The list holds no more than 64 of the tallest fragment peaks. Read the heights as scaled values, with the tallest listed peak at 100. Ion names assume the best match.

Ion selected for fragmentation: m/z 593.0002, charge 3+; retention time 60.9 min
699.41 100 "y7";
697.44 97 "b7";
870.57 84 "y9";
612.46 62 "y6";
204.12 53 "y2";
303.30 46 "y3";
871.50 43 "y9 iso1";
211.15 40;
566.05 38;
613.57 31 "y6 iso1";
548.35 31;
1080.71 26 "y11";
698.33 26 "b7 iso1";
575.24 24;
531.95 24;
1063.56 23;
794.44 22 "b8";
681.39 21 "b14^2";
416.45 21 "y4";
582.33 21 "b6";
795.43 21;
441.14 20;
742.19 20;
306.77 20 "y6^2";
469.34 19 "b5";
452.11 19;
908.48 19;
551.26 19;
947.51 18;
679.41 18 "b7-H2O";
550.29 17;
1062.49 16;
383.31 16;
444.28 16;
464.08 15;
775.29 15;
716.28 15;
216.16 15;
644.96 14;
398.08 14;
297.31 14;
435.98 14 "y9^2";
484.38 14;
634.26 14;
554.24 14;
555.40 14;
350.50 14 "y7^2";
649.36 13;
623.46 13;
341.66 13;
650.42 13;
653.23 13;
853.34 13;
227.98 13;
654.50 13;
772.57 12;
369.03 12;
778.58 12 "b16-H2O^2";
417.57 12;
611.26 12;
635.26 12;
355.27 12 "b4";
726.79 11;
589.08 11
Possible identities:
#1 GPVTNIDPIGNSPVIVGK [secure]
PTMs: none | Molecular formula: C79H133N21O25 | Monoisotopic mass: 1775.9781 Da | Precursor error: +0.3 ppm | Backbone bonds with an ion: 11 of 17 | Taxon: Arabidopsis thaliana | Stretches of unproven order: G1-T4, G10-N11, P13-V14, G17-K18

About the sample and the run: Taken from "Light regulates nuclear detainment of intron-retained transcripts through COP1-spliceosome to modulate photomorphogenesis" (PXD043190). The origin of the sample is Arabidopsis thaliana. Conditions of this sample: genotype: DCS5 overexpression (YFP tag); treatment: immunoprecipitation bait DCS5 (YFP tag). Digestion protease: trypsin. MS2 spectra: HCD, acquired on Orbitrap Fusion. Fragment tolerance: 0.5 m/z.